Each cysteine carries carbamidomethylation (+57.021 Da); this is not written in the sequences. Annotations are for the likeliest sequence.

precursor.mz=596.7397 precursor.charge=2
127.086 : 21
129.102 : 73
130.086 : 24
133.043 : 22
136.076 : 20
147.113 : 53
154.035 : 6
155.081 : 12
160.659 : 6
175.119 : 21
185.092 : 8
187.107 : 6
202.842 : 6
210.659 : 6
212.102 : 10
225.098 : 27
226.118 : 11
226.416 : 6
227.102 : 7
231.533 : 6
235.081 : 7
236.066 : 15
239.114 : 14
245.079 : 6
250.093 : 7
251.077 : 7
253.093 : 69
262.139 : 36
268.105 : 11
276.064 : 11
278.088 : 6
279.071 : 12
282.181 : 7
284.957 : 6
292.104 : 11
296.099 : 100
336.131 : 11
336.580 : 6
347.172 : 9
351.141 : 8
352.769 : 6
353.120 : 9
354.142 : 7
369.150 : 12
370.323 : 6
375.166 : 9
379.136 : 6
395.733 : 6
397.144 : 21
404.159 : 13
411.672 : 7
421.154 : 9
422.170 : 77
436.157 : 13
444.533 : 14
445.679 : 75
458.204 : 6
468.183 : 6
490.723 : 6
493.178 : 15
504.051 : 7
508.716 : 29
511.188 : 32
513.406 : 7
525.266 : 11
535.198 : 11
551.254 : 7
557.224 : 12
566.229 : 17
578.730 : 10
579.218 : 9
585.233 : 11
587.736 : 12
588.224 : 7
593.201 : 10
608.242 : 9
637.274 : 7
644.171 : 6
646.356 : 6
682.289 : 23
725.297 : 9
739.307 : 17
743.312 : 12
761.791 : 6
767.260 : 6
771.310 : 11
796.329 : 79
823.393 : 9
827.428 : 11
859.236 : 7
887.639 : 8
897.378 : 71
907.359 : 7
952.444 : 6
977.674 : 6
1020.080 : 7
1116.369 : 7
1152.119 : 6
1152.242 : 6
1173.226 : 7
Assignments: 147.113 is y1 +K; 262.139 is y2 +D; 422.170 is y3 +C; 585.233 is y4 +Y; 682.289 is y5 +P; 739.307 is y6 +G; 796.329 is y7 +G; 897.378 is y8 +T; 296.099 is b2 +(+43.01)-DH; 397.144 is b3 +T; 511.188 is b5 +GG; 608.242 is b6 +P; 771.310 is b7 +Y; 129.102 is y1-18; 130.086 is y1-17; 404.159 is y3-18; 508.716 is y9-18^2; 278.088 is b2-18; 379.136 is b3-18; 436.157 is b4-18; 493.178 is b5-18; 268.105 is a2; 369.150 is a3; 743.312 is a7; 587.736 is p-18^2; 588.224 is p-17^2; 127.086 is int. GP-28; 155.081 is int. GP; 212.102 is int. GGP; 239.114 is int. HT; 276.064 is int. CD; 375.166 is int. GGPY; 421.154 is int. PYC; 133.043 is imm. C(cam); 136.076 is imm. Y
Leading candidate: (+43.01)-DHTGGPYCDK
P(correct): 99%
Next best: none found
PTMs: carbamylation on the N-terminus
Chemical formula: C48H69N15O19S
From protein: Laminin subunit alpha-2 (LAMA2, P24043)
Location: 778-787
Neutral mass: 1191.465 Da
Residues whose order the peaks leave open: D1-H2

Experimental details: Sample origin: Homo sapiens. Sample conditions: clinical group: histologically normal; time: adult; material: heart; extract: basic reversed-phase peptide fractionation; method: basic reversed-phase fractionation, LTQ Orbitrap Elite; fraction: 18. Cleaved with trypsin. For these spectra the fragmentation method was HCD.